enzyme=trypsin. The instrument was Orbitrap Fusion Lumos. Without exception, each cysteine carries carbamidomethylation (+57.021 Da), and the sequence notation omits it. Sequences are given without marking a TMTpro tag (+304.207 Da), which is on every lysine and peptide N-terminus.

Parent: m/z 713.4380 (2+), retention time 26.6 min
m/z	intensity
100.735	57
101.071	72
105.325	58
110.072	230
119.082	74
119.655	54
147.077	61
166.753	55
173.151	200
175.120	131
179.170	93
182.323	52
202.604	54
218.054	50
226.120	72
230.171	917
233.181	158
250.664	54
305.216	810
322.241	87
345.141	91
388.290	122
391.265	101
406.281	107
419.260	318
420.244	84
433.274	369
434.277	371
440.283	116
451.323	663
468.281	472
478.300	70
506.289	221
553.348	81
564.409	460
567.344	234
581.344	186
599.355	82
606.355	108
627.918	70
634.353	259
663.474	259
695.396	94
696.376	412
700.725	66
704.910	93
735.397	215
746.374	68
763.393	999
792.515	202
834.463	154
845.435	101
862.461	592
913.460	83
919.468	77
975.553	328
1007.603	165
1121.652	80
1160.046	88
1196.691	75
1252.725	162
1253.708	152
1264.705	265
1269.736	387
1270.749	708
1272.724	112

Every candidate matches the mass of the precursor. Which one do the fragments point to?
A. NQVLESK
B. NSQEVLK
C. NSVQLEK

Select B (NSQEVLK). Matched b and y ions by option: 5 for A, 11 for B and 5 for C.

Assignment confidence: high
Explained peaks: 101.071: imm Q, 305.216: cleaved tag, 345.141: internal SQE, 391.265: a1, 419.260: b1, 451.323: y1, 478.300: a2, 506.289: b2, 564.409: y2, 606.355: a3, 634.353: b3, 663.474: y3, 704.910: precursor-NH3 2+, 735.397: a4, 746.374: b4-NH3, 763.393: b4, 792.515: y4, 834.463: a5, 845.435: b5-NH3, 862.461: b5, 975.553: b6, 1007.603: y6